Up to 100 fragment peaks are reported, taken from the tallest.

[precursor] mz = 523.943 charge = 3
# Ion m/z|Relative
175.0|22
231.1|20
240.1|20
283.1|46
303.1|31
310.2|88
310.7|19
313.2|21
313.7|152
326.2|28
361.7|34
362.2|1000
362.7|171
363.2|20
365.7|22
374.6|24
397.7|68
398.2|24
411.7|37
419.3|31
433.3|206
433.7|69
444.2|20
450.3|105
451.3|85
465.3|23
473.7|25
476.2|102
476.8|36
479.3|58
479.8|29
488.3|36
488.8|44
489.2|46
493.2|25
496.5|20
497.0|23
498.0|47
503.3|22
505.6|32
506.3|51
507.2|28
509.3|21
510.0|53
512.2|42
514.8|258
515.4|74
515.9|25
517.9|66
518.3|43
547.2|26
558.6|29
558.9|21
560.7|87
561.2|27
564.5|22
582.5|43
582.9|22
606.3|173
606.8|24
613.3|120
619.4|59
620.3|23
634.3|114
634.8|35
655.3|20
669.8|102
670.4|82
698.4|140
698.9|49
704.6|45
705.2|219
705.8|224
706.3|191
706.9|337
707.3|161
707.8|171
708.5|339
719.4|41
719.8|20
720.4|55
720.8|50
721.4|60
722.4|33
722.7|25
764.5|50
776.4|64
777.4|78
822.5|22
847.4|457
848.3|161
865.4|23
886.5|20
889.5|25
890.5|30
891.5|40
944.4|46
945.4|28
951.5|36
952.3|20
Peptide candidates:
  [TMTpro]-RFDAYYFAGR [confident]
Modified residues: a TMTpro tag on the N-terminus | Calculated mass: 1568.8061 Da | Cleavages seen: 6 of 9 | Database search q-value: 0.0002 | From protein: Maltodextrin glucosidase (KY5_1495c, A0A291Q4T6) | Taxon: Streptomyces formicae | Precursor neutral mass: 1568.807 Da
Assigned peaks: 175.0 -> y1; 303.1 -> y3; 362.2 -> b3^2+; 433.3 -> a1 or y4-NH3; 450.3 -> y4; 560.7 -> b6^2+; 613.3 -> y5; 634.3 -> b7^2+; 669.8 -> b8^2+; 698.4 -> b9^2+; 847.4 -> y7; 848.3 -> y7 isotope

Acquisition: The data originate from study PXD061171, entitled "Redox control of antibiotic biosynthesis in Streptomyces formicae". Sampled organism(s): Streptomyces formicae. Conditions of this sample: material: whole-cell biomass; medium: SFM agar; time: 5 days growth. Peptides were generated by digestion with trypsin. The spectra come from Orbitrap Eclipse, and fragmentation was by CID. The fragment scans are low resolution (about ±0.5 m/z).